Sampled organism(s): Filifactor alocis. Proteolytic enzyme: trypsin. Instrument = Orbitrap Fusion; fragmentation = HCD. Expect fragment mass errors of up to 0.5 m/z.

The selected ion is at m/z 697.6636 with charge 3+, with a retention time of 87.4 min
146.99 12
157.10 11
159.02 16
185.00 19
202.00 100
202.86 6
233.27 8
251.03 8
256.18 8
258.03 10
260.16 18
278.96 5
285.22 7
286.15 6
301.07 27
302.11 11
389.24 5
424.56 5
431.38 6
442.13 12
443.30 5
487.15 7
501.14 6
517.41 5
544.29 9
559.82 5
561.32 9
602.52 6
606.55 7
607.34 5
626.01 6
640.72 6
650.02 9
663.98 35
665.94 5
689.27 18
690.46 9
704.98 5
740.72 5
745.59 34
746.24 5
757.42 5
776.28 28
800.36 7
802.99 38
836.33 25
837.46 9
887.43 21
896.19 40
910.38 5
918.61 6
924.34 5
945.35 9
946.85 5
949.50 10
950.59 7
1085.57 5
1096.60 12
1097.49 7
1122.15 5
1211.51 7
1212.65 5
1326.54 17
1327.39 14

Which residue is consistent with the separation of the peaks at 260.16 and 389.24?
A difference of 129.08 is observed; it matches glutamate (E), residue mass 129.04.

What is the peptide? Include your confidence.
{"SNVWDYDDFIFKGDELK": "99%"}

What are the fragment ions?
y1 +K at 146.99, y2 +L at 260.16, y3 +E at 389.24, y5 +GD at 561.32, y6 +K at 689.27, y7 +F at 836.33, y8 +I at 949.50, y9 +F at 1096.60, y10 +D at 1211.51, y11 +D at 1326.54, y11(2+) at 663.98, y12(2+) +Y at 745.59, y13(2+) +D at 802.99, y14(2+) +W at 896.19, y15(2+) +V at 945.35, b2 +SN at 202.00, b3 +V at 301.07, b2-NH3 at 185.00, imm W at 159.02, y6 13C at 690.46, y7 13C at 837.46, y8 13C at 950.59, y9 13C at 1097.49, y10 13C at 1212.65, y11 13C at 1327.39

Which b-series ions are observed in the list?
b2 and b3.

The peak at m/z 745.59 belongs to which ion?
Identity of m/z 745.59: y12(2+) - the last 12 residues (YDDFIFKGDELK), charge 2+.

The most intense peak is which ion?
The ion b2 gives the peak at m/z 202.00; it corresponds to the first 2 residues (SN), charge 1+.

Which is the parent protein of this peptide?
Cell surface protein (HMPREF0389_01230, D6GSZ3), residues 2 to 18.